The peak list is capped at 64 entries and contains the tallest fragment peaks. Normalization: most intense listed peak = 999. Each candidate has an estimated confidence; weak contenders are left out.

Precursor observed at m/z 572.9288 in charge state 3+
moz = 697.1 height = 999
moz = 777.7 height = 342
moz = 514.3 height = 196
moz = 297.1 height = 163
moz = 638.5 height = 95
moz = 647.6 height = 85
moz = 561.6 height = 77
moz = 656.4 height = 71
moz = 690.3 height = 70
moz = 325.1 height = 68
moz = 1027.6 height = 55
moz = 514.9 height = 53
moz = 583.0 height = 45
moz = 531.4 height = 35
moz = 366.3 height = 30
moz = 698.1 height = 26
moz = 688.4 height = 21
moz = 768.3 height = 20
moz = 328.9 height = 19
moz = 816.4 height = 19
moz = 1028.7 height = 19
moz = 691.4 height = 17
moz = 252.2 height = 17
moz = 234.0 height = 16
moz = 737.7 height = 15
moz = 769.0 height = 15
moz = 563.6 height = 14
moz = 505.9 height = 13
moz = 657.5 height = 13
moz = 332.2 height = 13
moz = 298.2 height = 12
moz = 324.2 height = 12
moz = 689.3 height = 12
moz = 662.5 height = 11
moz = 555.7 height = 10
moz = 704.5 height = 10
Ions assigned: {"656.4": "y6+", "514.9": "y9++ +PN[+0.9840]C[+57.0215]", "647.6": "y11++ +EH", "697.1": "y12++ +V", "777.7": "y13++ +C[+57.0215]", "531.4": "b8++", "638.5": "y6-H2O+", "688.4": "y12-H2O++", "657.5": "y6+ 13C"}
Top candidate: YC[+57.0215]VEHPN[+0.9840]C[+57.0215]PAELVK, medium
Measured neutral mass: 1715.765 Da

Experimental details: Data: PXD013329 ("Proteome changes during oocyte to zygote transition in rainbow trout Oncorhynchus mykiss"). This sample is of Oncorhynchus mykiss origin. The study measures proteome changes in rainbow trout eggs across the oocyte-to-zygote transition using label-free quantification. Eggs from six females were sampled unfertilized and at 50 min, 200 min and 15 h after fertilization. The sample: material: egg; extract: 1% SDS lysate, in-gel trypsin digest. Digestion was done with trypsin. Mass spectrometer: LTQ Orbitrap Elite. Fragmentation method: CID. The fragment scans are low resolution (about ±0.5 m/z).